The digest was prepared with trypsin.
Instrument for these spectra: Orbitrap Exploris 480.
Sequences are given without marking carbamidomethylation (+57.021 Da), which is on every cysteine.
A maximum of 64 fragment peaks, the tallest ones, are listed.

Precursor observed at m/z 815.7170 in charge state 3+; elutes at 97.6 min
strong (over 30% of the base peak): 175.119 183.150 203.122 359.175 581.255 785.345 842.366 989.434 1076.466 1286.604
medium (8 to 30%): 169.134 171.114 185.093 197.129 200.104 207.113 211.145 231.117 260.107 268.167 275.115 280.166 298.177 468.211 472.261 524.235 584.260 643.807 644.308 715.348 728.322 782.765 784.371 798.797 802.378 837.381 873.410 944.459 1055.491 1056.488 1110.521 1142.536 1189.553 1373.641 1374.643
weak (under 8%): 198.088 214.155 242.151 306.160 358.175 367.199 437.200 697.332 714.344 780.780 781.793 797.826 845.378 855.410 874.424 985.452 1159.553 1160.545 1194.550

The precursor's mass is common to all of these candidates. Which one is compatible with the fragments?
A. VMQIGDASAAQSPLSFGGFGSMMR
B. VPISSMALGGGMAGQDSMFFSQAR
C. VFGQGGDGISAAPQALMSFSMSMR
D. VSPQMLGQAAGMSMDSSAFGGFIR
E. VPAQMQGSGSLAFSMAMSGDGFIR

A, namely VMQIGDASAAQSPLSFGGFGSMMR. b and y ion matches: 23 for A, 2 for B, 5 for C, 1 for D and 3 for E.

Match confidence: 99%
Fragment ions: int. IG 171.114, y1 175.119, int. PL-28 183.150, int. SP 185.093, int. AQ 200.104, a2 203.122, int. PL 211.145, int. QI-28 214.155, b2 231.117, int. QI 242.151, int. MQ 260.107, int. SPL-18 280.166, int. SPL 298.177, y2 306.160, int. SAAQ 358.175, b3 359.175, y3 437.200, b4 472.261, y4 524.235, y5 581.255, y12^2+ 643.807, b6 644.308, b7-18 697.332, b7 715.348, y6 728.322, b8-18 784.371, y7 785.345, b8 802.378, y8 842.366, b9-18 855.410, b9 873.410, b10 944.459, y9 989.434, b11-17 1055.491, y10 1076.466, b12 1159.553, y11 1189.553, y12 1286.604, y13 1373.641, y13 13C 1374.643